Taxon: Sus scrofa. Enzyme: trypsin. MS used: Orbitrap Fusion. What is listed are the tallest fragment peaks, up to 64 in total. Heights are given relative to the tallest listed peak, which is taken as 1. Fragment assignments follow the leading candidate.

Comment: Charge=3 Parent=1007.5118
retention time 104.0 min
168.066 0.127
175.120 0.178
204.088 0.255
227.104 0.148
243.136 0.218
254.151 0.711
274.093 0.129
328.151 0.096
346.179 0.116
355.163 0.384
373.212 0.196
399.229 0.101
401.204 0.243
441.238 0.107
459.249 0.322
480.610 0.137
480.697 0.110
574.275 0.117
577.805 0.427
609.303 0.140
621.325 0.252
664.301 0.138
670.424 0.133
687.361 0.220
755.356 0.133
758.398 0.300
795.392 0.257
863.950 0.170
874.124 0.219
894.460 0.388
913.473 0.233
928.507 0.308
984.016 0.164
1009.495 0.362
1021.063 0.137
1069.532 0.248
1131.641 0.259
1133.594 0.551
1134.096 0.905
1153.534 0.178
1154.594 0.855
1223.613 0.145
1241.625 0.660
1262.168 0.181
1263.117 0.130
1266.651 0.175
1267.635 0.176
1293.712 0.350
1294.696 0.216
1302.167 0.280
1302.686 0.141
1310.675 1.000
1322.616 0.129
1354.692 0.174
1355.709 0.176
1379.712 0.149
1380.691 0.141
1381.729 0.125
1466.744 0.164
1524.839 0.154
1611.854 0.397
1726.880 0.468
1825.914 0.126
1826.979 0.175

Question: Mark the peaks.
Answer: 175.120 [y1 +R], 459.249 [y3 +HF], 574.275 [y4 +D], 687.361 [y5 +I], 758.398 [y6 +A], 928.507 [y8 +GL], 1154.594 [y10 +PE], 577.805 [y10^2+], 1241.625 [y11 +S], 621.325 [y11^2+], 1354.692 [y12 +I], 1524.839 [y14 +GL], 1611.854 [y15 +S], 1726.880 [y16 +N(deam)], 863.950 [y16^2+], 913.473 [y17^2+ +V], 1133.594 [y21^2+], 1310.675 [y25^2+], 401.204 [b4], 755.356 [b8], 441.238 [y3-18], 1223.613 [y11-18], 1302.167 [y25-17^2+], 1466.744 [y28-17^2+], 254.151 [b3-18], 373.212 [a4], 227.104 [EP internal], 243.136 [LE internal], 328.151 [PET internal], 355.163 [EPGA internal], 1134.096 [y21^2+ 13C]

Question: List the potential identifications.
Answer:
  ASLEPGAEPETIVN(deam)SGLISPEGLAIDHFR (almost certain, 98%)

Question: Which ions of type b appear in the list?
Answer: b4 and b8.

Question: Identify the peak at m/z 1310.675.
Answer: The peak at m/z 1310.675 is assigned to y25^2+, which represents the last 25 residues (PGAEPETIVNSGLISPEGLAIDHFR), charge 2+.